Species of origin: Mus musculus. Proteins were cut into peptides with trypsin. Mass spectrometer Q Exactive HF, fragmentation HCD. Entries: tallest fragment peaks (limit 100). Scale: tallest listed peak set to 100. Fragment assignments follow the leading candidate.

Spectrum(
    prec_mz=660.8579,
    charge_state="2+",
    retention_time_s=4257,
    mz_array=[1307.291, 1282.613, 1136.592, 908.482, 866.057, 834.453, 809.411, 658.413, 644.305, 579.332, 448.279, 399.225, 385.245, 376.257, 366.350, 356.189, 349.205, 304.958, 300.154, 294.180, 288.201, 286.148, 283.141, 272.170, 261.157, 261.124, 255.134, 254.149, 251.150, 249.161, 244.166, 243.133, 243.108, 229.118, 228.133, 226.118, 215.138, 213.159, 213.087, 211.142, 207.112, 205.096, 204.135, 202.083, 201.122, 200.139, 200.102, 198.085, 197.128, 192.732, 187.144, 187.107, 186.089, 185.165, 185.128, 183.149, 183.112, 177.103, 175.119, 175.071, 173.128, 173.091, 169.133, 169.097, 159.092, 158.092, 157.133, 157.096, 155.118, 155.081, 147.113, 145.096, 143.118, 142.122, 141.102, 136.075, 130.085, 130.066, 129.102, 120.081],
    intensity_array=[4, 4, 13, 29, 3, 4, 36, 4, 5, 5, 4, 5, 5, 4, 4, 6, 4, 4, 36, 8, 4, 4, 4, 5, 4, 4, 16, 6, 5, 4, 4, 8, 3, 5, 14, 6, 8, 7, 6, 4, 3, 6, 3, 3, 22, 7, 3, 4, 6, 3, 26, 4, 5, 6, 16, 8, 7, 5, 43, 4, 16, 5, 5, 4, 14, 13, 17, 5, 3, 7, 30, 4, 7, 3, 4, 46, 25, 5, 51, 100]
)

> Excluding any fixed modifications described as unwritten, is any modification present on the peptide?
Negative.

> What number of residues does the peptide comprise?
11 residues in total.

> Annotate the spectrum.
y(1)+	175.12
y(6)+	809.41
y(7)+	908.48
y(9)+	1136.59
b(2)+	185.13
b(3)+	300.15
y(1)-NH3+	158.09
y(2)-NH3+	286.15
a(2)+	157.13
ADIV internal	399.23
imm(Y)	136.08

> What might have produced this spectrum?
{"LADIVTELYQR": "almost certain, 99%"}

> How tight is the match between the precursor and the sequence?
The calculated value is m/z 660.8615, and the resulting error is -5.5 ppm.